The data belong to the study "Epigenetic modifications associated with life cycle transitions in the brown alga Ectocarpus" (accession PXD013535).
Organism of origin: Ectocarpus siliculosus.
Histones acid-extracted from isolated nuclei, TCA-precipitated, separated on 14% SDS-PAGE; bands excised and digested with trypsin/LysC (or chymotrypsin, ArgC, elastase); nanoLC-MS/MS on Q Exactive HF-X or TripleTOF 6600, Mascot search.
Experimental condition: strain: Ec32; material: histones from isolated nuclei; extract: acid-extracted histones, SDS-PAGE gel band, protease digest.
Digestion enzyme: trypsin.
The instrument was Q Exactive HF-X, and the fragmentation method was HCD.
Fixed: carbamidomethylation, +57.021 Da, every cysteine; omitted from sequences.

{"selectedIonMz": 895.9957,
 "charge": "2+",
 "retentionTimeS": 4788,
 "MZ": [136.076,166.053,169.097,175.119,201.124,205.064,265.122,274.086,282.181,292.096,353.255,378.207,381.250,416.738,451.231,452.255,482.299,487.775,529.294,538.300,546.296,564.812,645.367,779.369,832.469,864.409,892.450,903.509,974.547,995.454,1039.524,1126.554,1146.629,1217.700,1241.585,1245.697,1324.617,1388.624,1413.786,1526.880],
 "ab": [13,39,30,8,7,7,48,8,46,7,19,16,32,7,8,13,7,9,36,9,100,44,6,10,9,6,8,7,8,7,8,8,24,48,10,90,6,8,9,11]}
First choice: RYAVASALAATAVPALVM[Oxidation], 99%
Modifications: oxidation on M18
Elemental formula: C80H135N21O23S
Mass error: +0.4 ppm
Intensity explained: 83%
Protein's organism: Ectocarpus siliculosus
Observed mass: 1789.977 Da
Termini: one end was not made by the enzyme
Peak annotations: 136.076 -> immonium Y, 166.053 -> y1, 169.097 -> internal PA, 201.124 -> y2-64, 265.122 -> y2, 282.181 -> internal PAL, 378.207 -> y3, 381.250 -> internal VPAL, 452.255 -> b9(2+), 482.299 -> y5-64, 487.775 -> b10(2+), 529.294 -> b11-18(2+), 538.300 -> b11(2+), 546.296 -> y5, 564.812 -> b12-18(2+), 645.367 -> y6, 832.469 -> b8, 903.509 -> b9, 974.547 -> b10, 1146.629 -> b12, 1217.700 -> a13, 1245.697 -> b13, 1413.786 -> b15, 1526.880 -> b16